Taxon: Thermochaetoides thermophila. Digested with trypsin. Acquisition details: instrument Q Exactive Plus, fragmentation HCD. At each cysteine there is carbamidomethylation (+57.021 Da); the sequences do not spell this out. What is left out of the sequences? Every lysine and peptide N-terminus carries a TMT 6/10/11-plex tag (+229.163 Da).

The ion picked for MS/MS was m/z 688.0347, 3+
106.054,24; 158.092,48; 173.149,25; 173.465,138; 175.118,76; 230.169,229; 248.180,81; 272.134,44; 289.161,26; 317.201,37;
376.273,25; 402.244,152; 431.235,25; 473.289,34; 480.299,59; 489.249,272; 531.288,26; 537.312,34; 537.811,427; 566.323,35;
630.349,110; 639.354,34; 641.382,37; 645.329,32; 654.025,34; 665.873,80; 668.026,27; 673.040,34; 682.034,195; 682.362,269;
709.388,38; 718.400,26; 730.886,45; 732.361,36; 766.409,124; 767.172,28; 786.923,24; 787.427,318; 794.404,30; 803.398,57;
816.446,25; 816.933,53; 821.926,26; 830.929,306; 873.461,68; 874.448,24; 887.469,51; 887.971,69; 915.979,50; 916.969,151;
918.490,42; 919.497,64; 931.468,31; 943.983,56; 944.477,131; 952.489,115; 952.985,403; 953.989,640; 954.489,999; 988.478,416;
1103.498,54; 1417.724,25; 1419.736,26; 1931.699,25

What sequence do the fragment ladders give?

With a charge of 3+, the precursor at m/z 688.0347 amounts to 2061.082 Da as a neutral molecule.

The y-ion series, read from the C-terminus, with a start of 19.018 (water plus a proton):
y1 175.118: +156.100 = R
y 289.161: +114.043 = maybe N, or G + G
y 402.244: +113.083 = L/I
y 531.288: +129.044 = E
y 645.329: +114.041 = N
y 732.361: +87.032 = S
y 803.398: +71.037 = A
y 988.478: +185.080 = a gap (could be A + N, or G + Q, in either order)
y 1103.498: +115.020 = D
MH+ exceeds the last y ion by 958.59, corresponding to residues left unassigned

The b series goes from the N-terminus, and its starting value is a proton (1.007):
b1 317.201: +316.194 = S with the terminal +229.16
b3 489.249: +172.048 = a gap (could be D + G, in either order)

Joining the ladders at b 489.249 and y 1103.498: 470.35 = a gap (could be K(+229.16) + L/I, in either order)

What the steps support is S{172.048}{470.35}D{185.080}ASNEL{114.043}R; they leave the rest open. Leu and Ile weigh the same, so both are written L.

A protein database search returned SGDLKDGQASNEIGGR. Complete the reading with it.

Gap 172.048 -> GD (172.048)
Gap 470.35 -> LK[TMT6plex] (470.342)
Gap 185.080 -> GQ (185.080)
Gap 114.043 -> GG (114.043)
Whole peptide: calculated 2061.086 Da, measured 2061.082.

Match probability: 99%
Matched peaks:
| m/z | ion |
|---|---|
| 158.092 | y1-NH3 |
| 175.118 | y1 |
| 230.169 | tag ion |
| 272.134 | y3-NH3 |
| 289.161 | y3 |
| 317.201 | b1 |
| 402.244 | y4 |
| 473.289 | int KD |
| 480.299 | b5²⁺ |
| 489.249 | b3 |
| 531.288 | y5 |
| 537.811 | b6²⁺ |
| 566.323 | b7²⁺ |
| 630.349 | b8²⁺ |
| 645.329 | y6 |
| 665.873 | b9²⁺ |
| 682.034 | p-H2O³⁺ |
| 682.362 | p-NH3³⁺ |
| 709.388 | b10²⁺ |
| 730.886 | y12²⁺ |
| 732.361 | y7 |
| 766.409 | b11²⁺ |
| 787.427 | y13²⁺ |
| 803.398 | y8 |
| 821.926 | b12-H2O²⁺ |
| 830.929 | b12²⁺ |
| 887.469 | b13²⁺ |
| 887.971 | b13²⁺ iso1 |
| 915.979 | b14²⁺ |
| 988.478 | y10 |
| 1103.498 | y11 |